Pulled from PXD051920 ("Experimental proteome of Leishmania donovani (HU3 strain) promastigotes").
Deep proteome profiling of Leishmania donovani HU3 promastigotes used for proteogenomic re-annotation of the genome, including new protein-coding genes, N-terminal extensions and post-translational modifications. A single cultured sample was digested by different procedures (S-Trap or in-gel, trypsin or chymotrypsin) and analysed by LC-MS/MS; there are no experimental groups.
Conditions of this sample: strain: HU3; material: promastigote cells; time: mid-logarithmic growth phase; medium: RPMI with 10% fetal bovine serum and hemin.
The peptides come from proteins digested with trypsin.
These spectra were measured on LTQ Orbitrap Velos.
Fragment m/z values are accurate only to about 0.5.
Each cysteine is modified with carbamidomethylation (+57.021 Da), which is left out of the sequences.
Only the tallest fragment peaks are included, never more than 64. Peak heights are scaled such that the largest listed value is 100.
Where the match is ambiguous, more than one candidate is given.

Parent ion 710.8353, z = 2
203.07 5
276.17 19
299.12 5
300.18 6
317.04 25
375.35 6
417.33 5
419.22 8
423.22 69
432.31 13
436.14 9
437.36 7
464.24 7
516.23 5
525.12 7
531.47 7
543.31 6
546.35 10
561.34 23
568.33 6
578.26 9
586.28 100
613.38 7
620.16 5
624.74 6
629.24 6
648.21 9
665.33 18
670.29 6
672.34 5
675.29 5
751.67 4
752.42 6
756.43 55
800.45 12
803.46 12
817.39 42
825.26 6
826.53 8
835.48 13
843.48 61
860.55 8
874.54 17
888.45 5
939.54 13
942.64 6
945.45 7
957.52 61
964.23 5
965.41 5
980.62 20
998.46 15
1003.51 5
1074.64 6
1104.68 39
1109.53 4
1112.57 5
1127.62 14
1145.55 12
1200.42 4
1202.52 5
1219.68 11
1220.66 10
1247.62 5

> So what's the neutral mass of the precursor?
1419.656 Da, calculated as (m/z − 1.00728) × 2.

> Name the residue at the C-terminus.
The residue is arginine (R).

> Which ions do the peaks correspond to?
| m/z | ion |
|---|---|
| 276.17 | y2 |
| 299.12 | b3-H2O |
| 300.18 | b3-NH3 |
| 317.04 | b3 |
| 423.22 | y3 |
| 436.14 | a4 |
| 464.24 | b4 |
| 561.34 | b5-NH3 |
| 568.33 | y4-H2O |
| 578.26 | b5 |
| 586.28 | y4 |
| 648.21 | b6-NH3 |
| 665.33 | b6 |
| 756.43 | y6 |
| 817.39 | b8-H2O |
| 826.53 | y7-NH3 |
| 835.48 | b8 |
| 843.48 | y7 |
| 939.54 | y8-H2O |
| 957.52 | y8 |
| 998.46 | b9 |
| 1104.68 | y9 |
| 1127.62 | b10-H2O |
| 1145.55 | b10 |
| 1202.52 | y10-NH3 |
| 1219.68 | y10 |
| 1220.66 | y10 M+1 |

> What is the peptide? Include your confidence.
1) SNDFNSGLYFTR	confident, 99%

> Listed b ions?
b3, b4, b5, b6, b8, b9 and b10.

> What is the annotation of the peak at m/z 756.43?
m/z 756.43: y6, the last 6 residues (GLYFTR), charge 1+.